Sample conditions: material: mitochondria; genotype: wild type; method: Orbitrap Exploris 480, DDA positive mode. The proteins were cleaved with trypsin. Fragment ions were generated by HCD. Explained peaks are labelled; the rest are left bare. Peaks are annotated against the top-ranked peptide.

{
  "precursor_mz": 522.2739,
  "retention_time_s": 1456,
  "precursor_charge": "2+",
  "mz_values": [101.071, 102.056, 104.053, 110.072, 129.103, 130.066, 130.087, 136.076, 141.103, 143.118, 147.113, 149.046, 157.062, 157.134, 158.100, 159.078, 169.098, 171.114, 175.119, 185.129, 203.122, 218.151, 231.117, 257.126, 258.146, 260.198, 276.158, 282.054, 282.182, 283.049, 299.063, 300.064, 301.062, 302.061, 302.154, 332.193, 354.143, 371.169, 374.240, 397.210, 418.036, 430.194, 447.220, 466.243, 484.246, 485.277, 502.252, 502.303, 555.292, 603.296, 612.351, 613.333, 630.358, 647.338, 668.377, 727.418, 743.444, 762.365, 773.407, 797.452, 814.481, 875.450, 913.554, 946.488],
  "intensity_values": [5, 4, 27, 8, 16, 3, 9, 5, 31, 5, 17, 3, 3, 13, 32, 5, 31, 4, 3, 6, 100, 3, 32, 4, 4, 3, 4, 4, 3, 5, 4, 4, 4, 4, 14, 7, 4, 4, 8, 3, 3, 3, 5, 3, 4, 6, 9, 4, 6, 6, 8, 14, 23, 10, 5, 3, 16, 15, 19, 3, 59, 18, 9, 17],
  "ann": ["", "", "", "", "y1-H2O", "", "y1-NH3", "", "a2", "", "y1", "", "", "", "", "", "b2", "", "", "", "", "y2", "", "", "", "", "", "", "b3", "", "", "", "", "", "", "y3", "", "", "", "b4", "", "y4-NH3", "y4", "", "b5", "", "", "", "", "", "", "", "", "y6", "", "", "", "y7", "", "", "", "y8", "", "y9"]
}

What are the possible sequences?
PALDSLDNAK, 0.99

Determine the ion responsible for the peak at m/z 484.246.
That's b5 at m/z 484.246, in other words the first 5 residues (PALDS), charge 1+.

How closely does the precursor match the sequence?
Taking 522.2720 as the calculated m/z, the error equals +3.6 ppm.

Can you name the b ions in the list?
b2, b3, b4 and b5.

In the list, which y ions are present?
y1, y2, y3, y4, y6, y7, y8 and y9.